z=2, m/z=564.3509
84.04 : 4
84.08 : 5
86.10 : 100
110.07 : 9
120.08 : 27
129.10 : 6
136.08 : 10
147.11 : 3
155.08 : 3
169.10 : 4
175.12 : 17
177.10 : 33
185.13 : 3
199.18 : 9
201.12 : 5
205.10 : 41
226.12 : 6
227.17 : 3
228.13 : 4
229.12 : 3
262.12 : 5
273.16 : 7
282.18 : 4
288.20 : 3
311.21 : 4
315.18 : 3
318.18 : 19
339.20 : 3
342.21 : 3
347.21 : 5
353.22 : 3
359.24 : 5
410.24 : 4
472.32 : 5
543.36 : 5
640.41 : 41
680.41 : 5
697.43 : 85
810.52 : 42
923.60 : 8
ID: GFLLGPALALR
Probability: 99%
Also possible: none in contention
Calculated monoisotopic mass: 1126.6863 Da
Cleavages seen: 9 of 10
Residues whose order the peaks leave open: G1-F2
Ions assigned: 86.10 is imm L/I, 120.08 is imm F, 155.08 is internal GP, 169.10 is internal PA, 175.12 is y1, 177.10 is a2, 185.13 is internal AL, 199.18 is internal LL-CO, 205.10 is b2, 226.12 is internal GPA, 227.17 is internal LL, 282.18 is internal PAL, 288.20 is y2, 318.18 is b3, 339.20 is internal LGPA, 342.21 is y3-NH3, 353.22 is internal PALA, 359.24 is y3, 472.32 is y4, 543.36 is y5, 640.41 is y6, 680.41 is y7-NH3, 697.43 is y7, 810.52 is y8, 923.60 is y9

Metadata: Sample origin: Schistosoma mansoni. Conditions of this sample: material: male posterior third (back end); time: adult, 45 days after mouse infection; sex: male. The digestion used trypsin.